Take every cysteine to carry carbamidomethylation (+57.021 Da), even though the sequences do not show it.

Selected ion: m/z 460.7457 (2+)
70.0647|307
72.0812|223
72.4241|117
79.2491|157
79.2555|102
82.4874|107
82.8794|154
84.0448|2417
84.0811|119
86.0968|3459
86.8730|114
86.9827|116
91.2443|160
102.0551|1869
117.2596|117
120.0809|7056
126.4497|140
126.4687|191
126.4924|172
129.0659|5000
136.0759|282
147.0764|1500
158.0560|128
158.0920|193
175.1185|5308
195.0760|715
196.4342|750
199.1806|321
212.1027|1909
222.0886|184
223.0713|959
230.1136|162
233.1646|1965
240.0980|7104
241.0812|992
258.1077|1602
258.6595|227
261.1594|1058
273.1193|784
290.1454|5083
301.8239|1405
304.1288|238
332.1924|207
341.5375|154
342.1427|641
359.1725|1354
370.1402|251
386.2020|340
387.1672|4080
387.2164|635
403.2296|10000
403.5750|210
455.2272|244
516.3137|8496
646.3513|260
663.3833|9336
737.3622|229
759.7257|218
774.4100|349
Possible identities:
* EQFLIDR (prob. 0.99)
Mods: none
Monoisotopic mass: 919.4763 Da
Intensity explained: 79%
Bond coverage: 5 of 6
Protein match: Catalase-peroxidase (katG, A0A8S8ZXI8)
Residues: 571-577
Species: Sordaria macrospora
Termini: one end was not made by the enzyme
Residues the ladder does not order: E1-Q2
Annotated peaks: 84.0448 [imm E-H2O], 86.0968 [imm L/I], 102.0551 [a1], 120.0809 [imm F], 158.0920 [y1-NH3], 175.1185 [y1], 230.1136 [a2], 233.1646 [FL-CO internal], 240.0980 [b2-H2O], 241.0812 [b2-NH3], 258.1077 [b2], 258.6595 [y4²⁺], 261.1594 [FL internal], 273.1193 [y2-NH3], 290.1454 [y2], 332.1924 [y5²⁺], 386.2020 [y3-NH3], 387.1672 [b3-H2O], 387.2164 [y6-H2O²⁺], 403.2296 [y3], 516.3137 [y4], 646.3513 [y5-NH3], 663.3833 [y5], 774.4100 [y6-NH3]

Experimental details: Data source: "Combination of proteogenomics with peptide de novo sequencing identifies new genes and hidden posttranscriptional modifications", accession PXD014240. The sample material stems from Sordaria macrospora. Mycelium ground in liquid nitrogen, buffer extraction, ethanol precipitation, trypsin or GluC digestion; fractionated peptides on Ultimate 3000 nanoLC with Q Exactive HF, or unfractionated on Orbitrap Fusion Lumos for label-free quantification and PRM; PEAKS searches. Recorded for this sample: strain: R19027 (wild type); genotype: wild type; genome: PRJNA391581; material: mycelium; time: 7 days; medium: BMM liquid medium; method: trypsin digestion, pH 8. Proteins were cut into peptides with trypsin.